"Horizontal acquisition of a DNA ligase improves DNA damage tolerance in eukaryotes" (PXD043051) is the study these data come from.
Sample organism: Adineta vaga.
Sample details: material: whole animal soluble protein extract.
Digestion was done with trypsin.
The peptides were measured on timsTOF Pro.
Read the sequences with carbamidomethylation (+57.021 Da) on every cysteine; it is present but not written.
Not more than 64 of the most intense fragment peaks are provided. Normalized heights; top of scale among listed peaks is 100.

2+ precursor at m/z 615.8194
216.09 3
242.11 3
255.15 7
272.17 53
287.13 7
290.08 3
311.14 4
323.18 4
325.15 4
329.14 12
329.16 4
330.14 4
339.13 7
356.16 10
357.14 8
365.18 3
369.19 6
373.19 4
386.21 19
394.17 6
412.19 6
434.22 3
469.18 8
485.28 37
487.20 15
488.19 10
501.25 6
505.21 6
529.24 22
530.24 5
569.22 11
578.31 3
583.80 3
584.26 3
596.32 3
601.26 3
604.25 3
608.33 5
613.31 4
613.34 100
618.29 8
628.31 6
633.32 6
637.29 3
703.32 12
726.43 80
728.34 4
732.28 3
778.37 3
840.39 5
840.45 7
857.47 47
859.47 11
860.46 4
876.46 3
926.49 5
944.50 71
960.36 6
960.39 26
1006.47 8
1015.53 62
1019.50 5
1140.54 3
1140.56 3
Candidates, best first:
1) TNASMIQVNPR [0.99]
Monoisotopic mass: 1229.6187 Da; Bonds covered: 8 of 10; Specificity: one end was not made by the enzyme; Residues the ladder does not order: T1-N2, P10-R11
Peaks accounted for:
| m/z | ion |
|---|---|
| 613.34 | y5 |
| 726.43 | y6 |
| 944.50 | y8 |
| 1015.53 | y9 |
| 272.17 | y2 |
| 857.47 | y7 |
| 485.28 | y4 |
| 386.21 | y3 |
| 356.16 | b4-H2O |
| 618.29 | b6 |
| 357.14 | b4-NH3 |
| 840.45 | y7-NH3 |
| 287.13 | b3 |
| 505.21 | b5 |
| 369.19 | y3-NH3 |
| 926.49 | y8-H2O |
| 728.34 | b7-H2O |
| 373.19 | internal MIQ |
| 601.26 | b6-NH3 |
| 596.32 | y5-NH3 |